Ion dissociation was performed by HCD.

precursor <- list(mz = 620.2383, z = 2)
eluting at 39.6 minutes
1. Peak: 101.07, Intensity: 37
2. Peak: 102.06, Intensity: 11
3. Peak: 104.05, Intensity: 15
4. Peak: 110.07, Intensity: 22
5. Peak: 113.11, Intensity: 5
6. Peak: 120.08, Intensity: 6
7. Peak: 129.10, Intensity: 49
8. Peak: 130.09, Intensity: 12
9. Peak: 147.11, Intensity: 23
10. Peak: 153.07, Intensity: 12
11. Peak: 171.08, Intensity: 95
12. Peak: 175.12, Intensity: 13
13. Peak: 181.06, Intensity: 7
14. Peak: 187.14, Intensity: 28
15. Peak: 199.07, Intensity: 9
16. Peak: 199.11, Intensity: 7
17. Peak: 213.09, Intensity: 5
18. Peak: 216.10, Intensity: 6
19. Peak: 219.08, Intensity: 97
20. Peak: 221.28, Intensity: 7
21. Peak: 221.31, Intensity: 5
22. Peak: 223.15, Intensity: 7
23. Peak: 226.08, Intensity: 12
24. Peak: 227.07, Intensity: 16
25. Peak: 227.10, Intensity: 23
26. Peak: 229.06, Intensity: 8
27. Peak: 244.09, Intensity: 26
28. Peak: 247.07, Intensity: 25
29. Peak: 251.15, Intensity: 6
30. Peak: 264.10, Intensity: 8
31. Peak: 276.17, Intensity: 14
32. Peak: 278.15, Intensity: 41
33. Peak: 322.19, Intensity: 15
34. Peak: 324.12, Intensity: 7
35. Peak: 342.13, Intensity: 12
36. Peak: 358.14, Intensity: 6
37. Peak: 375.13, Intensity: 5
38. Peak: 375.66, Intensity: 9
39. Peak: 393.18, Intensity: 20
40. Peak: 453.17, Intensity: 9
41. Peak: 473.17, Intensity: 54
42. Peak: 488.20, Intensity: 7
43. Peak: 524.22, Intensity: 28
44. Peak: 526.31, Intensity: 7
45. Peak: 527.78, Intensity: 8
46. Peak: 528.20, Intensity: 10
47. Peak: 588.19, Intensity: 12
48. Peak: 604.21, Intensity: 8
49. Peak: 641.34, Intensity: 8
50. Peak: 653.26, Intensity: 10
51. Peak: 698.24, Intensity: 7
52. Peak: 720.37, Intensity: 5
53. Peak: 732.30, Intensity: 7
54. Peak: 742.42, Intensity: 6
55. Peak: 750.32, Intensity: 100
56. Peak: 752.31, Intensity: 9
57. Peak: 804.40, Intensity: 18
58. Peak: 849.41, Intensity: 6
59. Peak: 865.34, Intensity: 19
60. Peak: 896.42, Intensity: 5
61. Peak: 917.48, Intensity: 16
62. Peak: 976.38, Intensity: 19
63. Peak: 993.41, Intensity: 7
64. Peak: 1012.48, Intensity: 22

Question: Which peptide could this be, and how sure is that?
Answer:
1. N[Deamidated]MQDPEMDMK (confidence 99%)

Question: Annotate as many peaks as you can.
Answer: y1 at 147.11 | y2 at 278.15 | y3 at 393.18 | y4 at 524.22 | y5 at 653.26 | y6 at 750.32 | y6^2+ at 375.66 | y7 at 865.34 | y8 at 993.41 | b2 at 247.07 | b3 at 375.13 | y1-H2O at 129.10 | y1-NH3 at 130.09 | y6-H2O at 732.30 | y8-NH3 at 976.38 | y8-H2O^2+ at 488.20 | b2-H2O at 229.06 | b6-H2O at 698.24 | a2 at 219.08 | int(PE-CO) at 199.11 | int(DP) at 213.09 | int(QD-CO) at 216.10 | int(PE) at 227.10 | int(QD) at 244.09 | int(DPE-H2O) at 324.12 | int(DPE) at 342.13 | int(PEM) at 358.14 | int(DPEM) at 473.17 | int(PEMDM) at 604.21 | imm Q at 101.07 | imm E at 102.06 | imm M at 104.05

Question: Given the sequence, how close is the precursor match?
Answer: The mass error is +0.2 ppm, as the calculated m/z is 620.2381.

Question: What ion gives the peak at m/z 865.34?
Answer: The peak at m/z 865.34 is y7: the last 7 residues (DPEMDMK), charge 1+.

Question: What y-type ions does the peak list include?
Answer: y1, y2, y3, y4, y5, y6, y7 and y8.